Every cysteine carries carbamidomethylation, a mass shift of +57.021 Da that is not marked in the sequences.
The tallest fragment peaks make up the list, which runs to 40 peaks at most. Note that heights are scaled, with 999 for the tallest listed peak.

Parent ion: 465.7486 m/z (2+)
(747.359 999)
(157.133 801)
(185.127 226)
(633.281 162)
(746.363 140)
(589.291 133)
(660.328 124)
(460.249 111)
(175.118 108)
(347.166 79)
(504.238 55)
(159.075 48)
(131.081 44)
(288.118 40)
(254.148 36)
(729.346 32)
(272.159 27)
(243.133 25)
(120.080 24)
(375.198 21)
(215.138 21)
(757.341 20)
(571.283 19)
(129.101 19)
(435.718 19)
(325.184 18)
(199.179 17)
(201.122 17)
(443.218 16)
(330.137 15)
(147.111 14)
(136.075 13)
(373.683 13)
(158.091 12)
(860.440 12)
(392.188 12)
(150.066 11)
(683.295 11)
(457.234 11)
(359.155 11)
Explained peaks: 157.133 -> a2 | 158.091 -> y1-NH3 | 175.118 -> y1 | 185.127 -> b2 | 215.138 -> int IE-CO | 243.133 -> int IE | 373.683 -> y6(2+) | 375.198 -> y3 | 457.234 -> precursor-NH3(2+) | 504.238 -> y4 | 633.281 -> y5 | 746.363 -> y6
Candidate sequences:
#1 ALIEEAER (confidence 0.99)
Chemical formula: C39H67N11O15
Precursor error: +0.9 ppm
Cleavages seen: 5 of 7
Protein match: Segment polarity protein dishevelled homolog mig-5 (mig-5, Q22227)
Residues: 391-398
Taxon: Caenorhabditis elegans
Residues the ladder does not order: A1-L2, A6-E7

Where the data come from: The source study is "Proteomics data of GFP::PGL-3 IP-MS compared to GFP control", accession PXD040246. Material from Caenorhabditis elegans was analysed. Conditions of this sample: material: embryos; treatment: heat stress (26 °C); extract: GFP-Trap immunoprecipitation. Protease: trypsin. These are HCD spectra acquired on Orbitrap Exploris 480.